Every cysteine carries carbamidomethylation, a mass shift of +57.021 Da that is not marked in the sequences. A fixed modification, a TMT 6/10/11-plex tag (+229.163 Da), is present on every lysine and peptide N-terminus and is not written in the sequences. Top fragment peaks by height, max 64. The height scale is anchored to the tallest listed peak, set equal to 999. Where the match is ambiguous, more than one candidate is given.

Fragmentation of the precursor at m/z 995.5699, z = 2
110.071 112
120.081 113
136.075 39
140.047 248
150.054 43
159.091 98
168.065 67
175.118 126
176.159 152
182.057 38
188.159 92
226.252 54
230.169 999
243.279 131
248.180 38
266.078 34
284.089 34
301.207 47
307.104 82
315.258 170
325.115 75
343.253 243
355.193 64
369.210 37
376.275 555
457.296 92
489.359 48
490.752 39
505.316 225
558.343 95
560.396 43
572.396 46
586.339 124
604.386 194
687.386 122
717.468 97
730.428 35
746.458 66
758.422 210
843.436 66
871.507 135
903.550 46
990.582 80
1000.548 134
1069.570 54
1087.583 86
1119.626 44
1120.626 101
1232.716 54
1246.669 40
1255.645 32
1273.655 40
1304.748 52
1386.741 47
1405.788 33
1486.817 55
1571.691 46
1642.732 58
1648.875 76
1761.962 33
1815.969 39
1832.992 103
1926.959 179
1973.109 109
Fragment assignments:
m/z 376.28: y1
m/z 505.32: y2
m/z 604.39: y3
m/z 717.47: y4
m/z 903.55: y5
m/z 990.58: y6
m/z 1119.63: y7
m/z 1232.72: y8
m/z 343.25: b1
m/z 457.30: b2
m/z 586.34: b3
m/z 687.39: b4
m/z 758.42: b5
m/z 871.51: b6
m/z 1000.55: b7
m/z 1087.58: b8
m/z 1273.66: b9
m/z 1386.74: b10
m/z 1069.57: b8-H2O
m/z 1255.65: b9-H2O
m/z 315.26: a1
m/z 558.34: a3
m/z 730.43: a5
m/z 159.09: W immonium
m/z 230.17: cleaved tag
Sequence: INETAIESWIVEK - 0.99
Theoretical neutral mass: 1989.1188 Da | Explained intensity: 58% | Cleavages seen: 12 of 12 | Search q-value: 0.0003 | Observed mass: 1989.125 Da | Stretches of unproven order: none

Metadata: The analysed material came from Nematostella vectensis. Proteins were digested with trypsin. MS instrument: Q Exactive.